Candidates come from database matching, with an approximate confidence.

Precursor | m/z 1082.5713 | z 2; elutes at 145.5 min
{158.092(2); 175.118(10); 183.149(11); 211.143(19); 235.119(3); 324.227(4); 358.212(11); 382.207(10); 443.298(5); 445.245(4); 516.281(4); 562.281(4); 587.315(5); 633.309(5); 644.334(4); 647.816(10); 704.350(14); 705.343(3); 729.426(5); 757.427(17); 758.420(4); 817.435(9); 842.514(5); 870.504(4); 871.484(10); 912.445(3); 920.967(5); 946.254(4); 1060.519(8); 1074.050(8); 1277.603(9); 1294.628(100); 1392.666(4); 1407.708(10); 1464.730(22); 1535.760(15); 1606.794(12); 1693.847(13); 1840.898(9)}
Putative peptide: LPLFSAAGLPHNEIAAQVC[Carbamidomethyl]R
ID confidence: 0.99
Molecular formula: C96H154N28O27S | Precursor error: +1.0 ppm | Matched intensity: 89%
Annotated peaks: y1 175.118, y4 562.281, y5 633.309, y6 704.350, y7 817.435, y9 1060.519, y11 1294.628, y11^2 647.816, y12 1407.708, y13 1464.730, y14 1535.760, y15 1606.794, y16 1693.847, y17 1840.898, y17^2 920.967, b2 211.143, b3 324.227, b8 757.427, b9 870.504, y1-NH3 158.092, y11-NH3 1277.603, y17-NH3^2 912.445, a2 183.149, a8 729.426, a9 842.514, parent-NH3^2 1074.050, int PH 235.119, int PLF 358.212, int PLFS 445.245, int PLFSA 516.281, int PLFSAA 587.315

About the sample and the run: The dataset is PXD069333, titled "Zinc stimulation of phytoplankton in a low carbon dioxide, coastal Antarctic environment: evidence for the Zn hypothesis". Digestion: trypsin. The instrument used was Orbitrap Fusion.